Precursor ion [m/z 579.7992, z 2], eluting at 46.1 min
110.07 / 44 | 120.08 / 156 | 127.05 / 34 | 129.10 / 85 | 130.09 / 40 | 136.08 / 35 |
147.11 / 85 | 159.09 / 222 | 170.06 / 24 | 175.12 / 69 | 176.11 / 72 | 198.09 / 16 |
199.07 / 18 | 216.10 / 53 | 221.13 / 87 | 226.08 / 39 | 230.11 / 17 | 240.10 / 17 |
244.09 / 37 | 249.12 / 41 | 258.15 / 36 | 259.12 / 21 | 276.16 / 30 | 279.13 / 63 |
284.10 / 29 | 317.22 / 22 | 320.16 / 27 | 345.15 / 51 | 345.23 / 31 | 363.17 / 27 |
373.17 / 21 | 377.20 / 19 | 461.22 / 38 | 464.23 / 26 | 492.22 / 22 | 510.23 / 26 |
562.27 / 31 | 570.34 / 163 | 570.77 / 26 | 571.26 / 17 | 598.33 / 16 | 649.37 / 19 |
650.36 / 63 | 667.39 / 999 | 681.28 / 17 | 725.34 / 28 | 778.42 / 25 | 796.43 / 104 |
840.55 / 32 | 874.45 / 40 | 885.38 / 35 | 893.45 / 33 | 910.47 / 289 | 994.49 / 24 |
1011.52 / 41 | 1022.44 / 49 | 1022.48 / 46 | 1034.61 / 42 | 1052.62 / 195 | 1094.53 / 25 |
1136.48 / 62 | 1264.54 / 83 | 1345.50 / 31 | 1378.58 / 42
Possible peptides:
  FTNEPPQGIR (prob. 99%)
Mass error: +0.8 ppm
Intensity explained: 55%
Annotation:
- 120.08: Imm-F
- 175.12: y1
- 198.09: int TN-H2O
- 216.10: int TN
- 221.13: a2
- 226.08: int NE-H2O
- 244.09: int NE
- 249.12: b2
- 345.15: b3-H2O
- 345.23: y3
- 363.17: b3
- 570.34: y5
- 650.36: y6-NH3
- 667.39: y6
- 778.42: y7-H2O
- 796.43: y7
- 893.45: y8-NH3
- 910.47: y8
- 994.49: y9-NH3
- 1011.52: y9
Another precursor seems to contribute: GDWNGAGGHC(+57.02)NFSTEK, charge 3, m/z 579.57; its peaks: y1 147.11, y2 276.16, y3 377.20, y7 885.38, y8 1022.44, y10 1136.48, y12 1264.54, y13 1378.58

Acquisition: The sample: organism: Cuerna striata; material: spermatostyles (pooled from several males); extract: SDS-PAGE gel slice, in-gel tryptic digest; fraction: gel slice 2. Protein digestion was performed with trypsin. Note that the instrument was Orbitrap Fusion Lumos.